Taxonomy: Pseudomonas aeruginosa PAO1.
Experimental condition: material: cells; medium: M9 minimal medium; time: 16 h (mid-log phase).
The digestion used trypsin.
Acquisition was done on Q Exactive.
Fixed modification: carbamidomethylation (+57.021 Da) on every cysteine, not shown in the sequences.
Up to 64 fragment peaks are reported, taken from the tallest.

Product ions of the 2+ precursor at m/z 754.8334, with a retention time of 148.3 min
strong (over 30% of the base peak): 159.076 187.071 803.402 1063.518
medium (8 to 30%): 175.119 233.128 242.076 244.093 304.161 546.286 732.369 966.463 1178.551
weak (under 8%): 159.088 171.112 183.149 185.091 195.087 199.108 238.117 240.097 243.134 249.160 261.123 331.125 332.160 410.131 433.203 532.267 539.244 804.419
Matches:
1. DAGSDPYAWLEER - very high
Monoisotopic mass: 1507.6579 Da
Matched intensity: 86%
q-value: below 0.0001
Protein's organism: Pseudomonas aeruginosa
Observed mass: 1507.652 Da
Ion assignments: a2 159.076, y1 175.119, b2 187.071, int. PY-CO 233.128, int. LE 243.134, b3 244.093, int. PY 261.123, y2 304.161, b4 331.125, int. PYA 332.160, y3 433.203, y8++ 532.267, y4 546.286, y5 732.369, y6 803.402, y7 966.463, y8 1063.518, y9 1178.551